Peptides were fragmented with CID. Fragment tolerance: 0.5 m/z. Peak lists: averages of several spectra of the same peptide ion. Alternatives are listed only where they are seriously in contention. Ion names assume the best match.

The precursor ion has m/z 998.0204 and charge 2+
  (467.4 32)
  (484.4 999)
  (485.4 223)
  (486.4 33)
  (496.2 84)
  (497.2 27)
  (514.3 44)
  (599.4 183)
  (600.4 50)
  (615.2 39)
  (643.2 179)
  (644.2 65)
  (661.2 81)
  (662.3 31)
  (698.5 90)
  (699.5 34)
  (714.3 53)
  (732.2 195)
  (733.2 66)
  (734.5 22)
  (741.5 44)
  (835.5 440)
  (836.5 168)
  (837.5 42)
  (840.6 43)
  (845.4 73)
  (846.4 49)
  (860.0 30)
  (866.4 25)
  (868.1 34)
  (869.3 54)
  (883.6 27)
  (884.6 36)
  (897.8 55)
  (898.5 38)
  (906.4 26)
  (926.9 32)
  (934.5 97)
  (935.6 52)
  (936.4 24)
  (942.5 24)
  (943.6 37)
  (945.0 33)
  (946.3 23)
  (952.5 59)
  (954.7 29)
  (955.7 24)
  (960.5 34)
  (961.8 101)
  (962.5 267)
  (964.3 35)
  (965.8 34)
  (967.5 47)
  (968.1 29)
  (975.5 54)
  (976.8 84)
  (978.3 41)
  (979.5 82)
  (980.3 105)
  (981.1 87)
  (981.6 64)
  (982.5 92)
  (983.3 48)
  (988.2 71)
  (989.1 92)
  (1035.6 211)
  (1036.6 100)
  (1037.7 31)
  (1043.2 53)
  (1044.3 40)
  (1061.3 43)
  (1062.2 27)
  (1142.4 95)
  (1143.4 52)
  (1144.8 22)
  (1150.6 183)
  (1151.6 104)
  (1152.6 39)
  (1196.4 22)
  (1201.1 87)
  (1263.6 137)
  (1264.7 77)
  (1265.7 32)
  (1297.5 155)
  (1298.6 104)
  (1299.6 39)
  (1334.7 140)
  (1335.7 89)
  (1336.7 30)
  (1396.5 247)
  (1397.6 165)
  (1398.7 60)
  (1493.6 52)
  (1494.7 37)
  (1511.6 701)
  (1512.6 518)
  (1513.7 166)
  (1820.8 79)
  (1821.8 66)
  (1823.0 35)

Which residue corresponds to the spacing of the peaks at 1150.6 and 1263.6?
The residue matching the gap of 113.0 is leucine or isoleucine (L/I), residue mass 113.1.

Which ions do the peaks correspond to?
484.4 = y4, 599.4 = y5 +D, 698.5 = y6 +V, 835.5 = y7 +H, 934.5 = y8 +V, 1035.6 = y9 +T, 1150.6 = y10 +D, 1263.6 = y11 +L, 1334.7 = y12 +A, 741.5 = y13(2+) +F, 840.6 = y15(2+) +PT, 514.3 = b5, 661.2 = b6 +F, 732.2 = b7 +A, 845.4 = b8 +L, 960.5 = b9 +D, 1297.5 = b12 +TVH, 1396.5 = b13 +V, 1511.6 = b14 +D, 1820.8 = b17 +PVI, 496.2 = b5-H2O, 643.2 = b6-H2O, 714.3 = b7-H2O, 1142.4 = b11-H2O, 1493.6 = b14-H2O, 989.1 = precursor-H2O(2+), 485.4 = y4+i, 600.4 = y5+i, 662.3 = b6+i, 699.5 = y6+i, 733.2 = b7+i, 836.5 = y7+i, 846.4 = b8+i, 935.6 = y8+i, 1036.6 = y9+i, 1151.6 = y10+i, 1264.7 = y11+i, 1298.6 = b12+i, 1335.7 = y12+i, 1397.6 = b13+i, 1512.6 = b14+i, 1821.8 = b17+i

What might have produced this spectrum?
Q[Gln->pyro-Glu]FGPTFALDTVHVDPVIR - 99%

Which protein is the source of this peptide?
NLR family member X1 (Nlrx1, Q5FVQ8), residues 97 to 114.

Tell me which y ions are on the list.
y4, y5, y6, y7, y8, y9, y10, y11, y12, y13 and y15.